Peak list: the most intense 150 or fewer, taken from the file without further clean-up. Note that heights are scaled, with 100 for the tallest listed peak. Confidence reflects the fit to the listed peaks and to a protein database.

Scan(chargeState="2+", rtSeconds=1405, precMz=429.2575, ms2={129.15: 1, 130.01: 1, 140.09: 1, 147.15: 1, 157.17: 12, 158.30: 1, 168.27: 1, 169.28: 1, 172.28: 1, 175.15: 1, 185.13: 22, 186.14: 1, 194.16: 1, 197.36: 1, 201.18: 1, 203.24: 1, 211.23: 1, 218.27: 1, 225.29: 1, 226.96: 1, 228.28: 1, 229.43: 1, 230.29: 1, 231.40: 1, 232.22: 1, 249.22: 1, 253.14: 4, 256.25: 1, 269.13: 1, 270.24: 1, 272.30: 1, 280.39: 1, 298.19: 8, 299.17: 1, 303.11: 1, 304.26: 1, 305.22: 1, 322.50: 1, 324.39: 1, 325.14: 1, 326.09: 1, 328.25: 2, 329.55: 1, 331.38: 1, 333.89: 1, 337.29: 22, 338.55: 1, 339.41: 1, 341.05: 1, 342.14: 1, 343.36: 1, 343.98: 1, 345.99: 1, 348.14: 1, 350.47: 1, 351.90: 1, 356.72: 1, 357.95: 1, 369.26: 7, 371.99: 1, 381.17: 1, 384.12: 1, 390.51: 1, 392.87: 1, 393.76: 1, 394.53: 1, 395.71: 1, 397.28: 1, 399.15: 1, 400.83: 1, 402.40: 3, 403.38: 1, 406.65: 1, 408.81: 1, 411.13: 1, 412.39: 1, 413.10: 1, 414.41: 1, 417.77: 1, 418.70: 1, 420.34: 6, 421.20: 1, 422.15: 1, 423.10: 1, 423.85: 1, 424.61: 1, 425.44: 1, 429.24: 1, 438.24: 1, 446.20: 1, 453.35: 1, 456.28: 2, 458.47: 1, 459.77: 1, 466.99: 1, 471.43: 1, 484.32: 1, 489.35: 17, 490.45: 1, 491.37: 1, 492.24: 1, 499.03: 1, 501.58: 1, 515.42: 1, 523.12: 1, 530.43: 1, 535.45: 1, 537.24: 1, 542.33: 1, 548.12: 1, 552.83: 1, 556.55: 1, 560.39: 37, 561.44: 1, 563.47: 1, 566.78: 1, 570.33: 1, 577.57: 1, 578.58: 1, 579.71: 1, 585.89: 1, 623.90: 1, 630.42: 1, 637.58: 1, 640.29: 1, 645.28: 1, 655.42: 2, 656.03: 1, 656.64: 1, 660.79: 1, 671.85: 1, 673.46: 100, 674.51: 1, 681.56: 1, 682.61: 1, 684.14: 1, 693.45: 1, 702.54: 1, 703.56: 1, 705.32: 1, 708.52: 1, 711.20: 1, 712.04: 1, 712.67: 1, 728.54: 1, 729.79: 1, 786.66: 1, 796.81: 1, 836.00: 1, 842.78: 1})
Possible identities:
* AIIASPSAK [0.99]
PTMs: none; Theoretical neutral mass: 856.5018 Da; Precursor mass error: -1.6 ppm; Matched intensity: 92%; Bond coverage: 4 of 8; From protein: Large ribosomal subunit protein bL9 (rplI, Q8A5S7); Protein positions: 36-44
Assigned peaks: a2 157.17; b2 185.13; b3 298.19; y7 2+ 337.29; b4 369.26; y4 402.40; y4 isotope 403.38; precursor-H2O 2+ 420.34; b5 456.28; y5 489.35; y5 isotope 490.45; y6 560.39; y6 isotope 561.44; y7 673.46; y7 isotope 674.51

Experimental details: Origin (species): Bacteroides thetaiotaomicron. Bacteroides thetaiotaomicron strain 3731 was grown on seaweed-derived carrageenan or galactose as the sole carbon source, in triplicate. Soluble, secreted and membrane proteomes were enriched and analysed by LC-MS/MS to find proteins used in seaweed polysaccharide degradation. For digestion, trypsin was used. Spectra were recorded on LTQ Orbitrap Classic using CID fragmentation. The fragment scans are low resolution (about ±0.5 m/z).